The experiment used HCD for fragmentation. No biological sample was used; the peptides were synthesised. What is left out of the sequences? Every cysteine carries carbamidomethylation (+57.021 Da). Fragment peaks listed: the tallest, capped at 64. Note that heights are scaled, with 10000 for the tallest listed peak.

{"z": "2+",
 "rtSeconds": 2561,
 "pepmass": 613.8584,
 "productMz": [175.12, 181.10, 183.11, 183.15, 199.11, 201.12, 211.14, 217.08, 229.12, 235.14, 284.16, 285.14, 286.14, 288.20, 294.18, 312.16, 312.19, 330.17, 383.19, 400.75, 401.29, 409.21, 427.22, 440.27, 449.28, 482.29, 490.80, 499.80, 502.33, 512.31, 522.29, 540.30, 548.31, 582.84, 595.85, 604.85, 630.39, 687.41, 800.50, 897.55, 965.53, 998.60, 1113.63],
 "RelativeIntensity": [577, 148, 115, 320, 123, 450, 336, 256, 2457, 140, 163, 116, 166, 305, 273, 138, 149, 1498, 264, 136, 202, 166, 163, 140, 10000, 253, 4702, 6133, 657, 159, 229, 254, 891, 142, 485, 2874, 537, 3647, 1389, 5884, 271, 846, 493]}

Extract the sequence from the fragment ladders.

A precursor at m/z 613.8584 with charge 2+ means a neutral mass of 1225.702 Da.

In the y series, reading runs from the C-terminus and begins at water plus a proton (19.018):
y1 175.12: +156.10 = R
y2 288.20: +113.08 = L/I
y3 401.29: +113.09 = L/I
y4 502.33: +101.04 = T
y5 630.39: +128.06 = Q
y6 687.41: +57.02 = G
y7 800.50: +113.09 = L/I
y8 897.55: +97.05 = P
y9 998.60: +101.05 = T
y10 1113.63: +115.03 = D
From the last y ion to the intact peptide (MH+): 113.08 = L/I

With a proton (1.007) as the starting point, the b ladder from the N-terminus reads:
b2 229.12: +228.11 = a gap that could be D + L/I, or E + V, or M + P
b3 330.17: +101.05 = T
b4 427.22: +97.05 = P
b5 540.30: +113.08 = L/I

So the match is LDTPLGQTLIR, and its mass works out to 1225.703 Da. The masses do not tell L from I, so that choice is not read from the ladders.

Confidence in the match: almost certain
Marked peaks:
175.12 → y1
181.10 → int(TP-H2O)
183.15 → int(PL-CO)
199.11 → int(TP)
201.12 → a2
211.14 → int(PL)
217.08 → int(DT)
229.12 → b2
288.20 → y2
330.17 → b3
400.75 → y7++
401.29 → y3
409.21 → b4-H2O
427.22 → b4
440.27 → y8-H2O++
449.28 → y8++
490.80 → y9-H2O++
499.80 → y9++
502.33 → y4
512.31 → a5
522.29 → b5-H2O
540.30 → b5
548.31 → y10-H2O++
604.85 → prec-H2O++
630.39 → y5
687.41 → y6
800.50 → y7
897.55 → y8
998.60 → y9
1113.63 → y10